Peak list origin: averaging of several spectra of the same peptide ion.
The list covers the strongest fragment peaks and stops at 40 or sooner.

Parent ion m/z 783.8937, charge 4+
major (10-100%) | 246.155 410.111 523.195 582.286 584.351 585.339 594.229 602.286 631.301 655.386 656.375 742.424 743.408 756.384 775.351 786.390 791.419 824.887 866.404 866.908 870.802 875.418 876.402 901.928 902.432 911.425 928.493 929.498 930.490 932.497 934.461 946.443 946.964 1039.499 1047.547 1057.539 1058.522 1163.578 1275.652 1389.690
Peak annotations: 246.16 y2 +AR; 584.35 y5 +PIQ; 655.39 y6 +A; 742.42 y7 +S; 928.49 y8 +W; 1057.54 y9 +E; 870.80 y25^3; 410.11 b3 +C[Pyro-carbamidomethyl]HE; 523.20 b4 +L; 594.23 b5 +A; 1275.65 b11; 1389.69 b12 +N; 824.89 b15^2 +SGD; 875.42 b16^2 +T; 946.44 b18^2 +AA; 631.30 b18^3; 866.40 b16-H2O^2; 866.91 b16-NH3^2; 901.93 b17-H2O^2; 902.43 b17-H2O^2 iso1
Candidate sequences:
- C[Pyro-carbamidomethyl]HELALLRDALNSGDTAALAEWSAPIQAR | very strong
Calculated mass: 3131.5458 Da | Protein match: 5-methyltetrahydropteroyltriglutamate--homocysteine methyltransferase (metE, P25665) | Residues the ladder does not order: C1-E3, L6-L11, S13-D15, L19-A20, P25-Q27, A28-R29

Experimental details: The sample comes from Escherichia coli. Fragmentation method: HCD.